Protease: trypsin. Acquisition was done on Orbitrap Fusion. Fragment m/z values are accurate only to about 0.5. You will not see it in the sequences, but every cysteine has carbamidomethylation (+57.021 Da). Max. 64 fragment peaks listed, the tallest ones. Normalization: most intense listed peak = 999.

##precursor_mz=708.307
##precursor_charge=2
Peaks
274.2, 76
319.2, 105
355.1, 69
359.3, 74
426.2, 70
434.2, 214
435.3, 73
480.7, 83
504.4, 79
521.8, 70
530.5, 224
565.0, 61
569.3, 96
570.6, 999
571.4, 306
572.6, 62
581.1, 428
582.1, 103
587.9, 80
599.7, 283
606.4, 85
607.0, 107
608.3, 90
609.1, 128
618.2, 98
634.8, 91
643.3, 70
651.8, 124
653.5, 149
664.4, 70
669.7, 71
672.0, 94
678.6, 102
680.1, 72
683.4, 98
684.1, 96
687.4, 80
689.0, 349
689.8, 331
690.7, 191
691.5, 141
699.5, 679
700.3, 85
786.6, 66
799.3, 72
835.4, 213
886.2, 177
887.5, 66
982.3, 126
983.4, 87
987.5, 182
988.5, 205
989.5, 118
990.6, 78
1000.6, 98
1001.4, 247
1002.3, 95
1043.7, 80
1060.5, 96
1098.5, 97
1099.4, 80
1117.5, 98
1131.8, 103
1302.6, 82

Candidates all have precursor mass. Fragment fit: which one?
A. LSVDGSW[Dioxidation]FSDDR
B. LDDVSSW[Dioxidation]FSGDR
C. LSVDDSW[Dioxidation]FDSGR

C, peptide LSVDDSW[Dioxidation]FDSGR.

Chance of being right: 90%
Peak assignments: 319.2 [y3], 434.2 [y4], 435.3 [y4 isotope], 581.1 [y5], 582.1 [y5 isotope], 608.3 [y10^2], 651.8 [y11^2], 699.5 [precursor-H2O^2], 799.3 [y6], 835.4 [b7], 886.2 [y7], 982.3 [b8], 983.4 [b8 isotope], 1001.4 [y8], 1002.3 [y8 isotope], 1098.5 [y9-H2O], 1099.4 [y9-H2O isotope], 1302.6 [y11]